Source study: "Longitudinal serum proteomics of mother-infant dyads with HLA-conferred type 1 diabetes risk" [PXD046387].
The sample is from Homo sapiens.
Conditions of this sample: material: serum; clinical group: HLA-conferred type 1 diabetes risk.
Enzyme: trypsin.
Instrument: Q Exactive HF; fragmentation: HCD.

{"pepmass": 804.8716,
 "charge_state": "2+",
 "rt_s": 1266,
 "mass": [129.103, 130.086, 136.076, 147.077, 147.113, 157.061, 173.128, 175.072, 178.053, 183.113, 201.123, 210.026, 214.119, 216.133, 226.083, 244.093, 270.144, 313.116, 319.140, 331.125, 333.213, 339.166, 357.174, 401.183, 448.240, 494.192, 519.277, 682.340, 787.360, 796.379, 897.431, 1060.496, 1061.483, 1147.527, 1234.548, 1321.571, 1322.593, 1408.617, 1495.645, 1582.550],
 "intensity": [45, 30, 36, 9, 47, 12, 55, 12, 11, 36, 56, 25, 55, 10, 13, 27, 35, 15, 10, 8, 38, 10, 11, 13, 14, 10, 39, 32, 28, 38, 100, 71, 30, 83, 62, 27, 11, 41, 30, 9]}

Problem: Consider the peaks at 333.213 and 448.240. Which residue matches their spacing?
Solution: Observed difference: 115.027. Matching residue: aspartate (D). Residue mass: 115.027.

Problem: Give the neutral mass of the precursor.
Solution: 1607.729 Da, the result of (m/z minus 1.00728) times 2.

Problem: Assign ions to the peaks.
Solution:
- 147.113: y1 +K
- 333.213: y3 +SV
- 448.240: y4 +D
- 519.277: y5 +A
- 682.340: y6 +Y
- 796.379: y7 +N
- 897.431: y8 +T
- 1060.496: y9 +Y
- 1147.527: y10 +S
- 1234.548: y11 +S
- 1408.617: y13 +SS
- 1495.645: y14 +S
- 201.123: b2 +IS
- 129.103: y1-H2O
- 130.086: y1-NH3
- 183.113: b2-H2O
- 270.144: b3-H2O
- 357.174: b4-H2O
- 173.128: a2
- 147.077: int. SS-CO
- 157.061: int. SS-H2O
- 175.072: int. SS
- 136.076: Y immonium

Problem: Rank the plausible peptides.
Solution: ISSSSSYTNYADSVK (prob. 99%)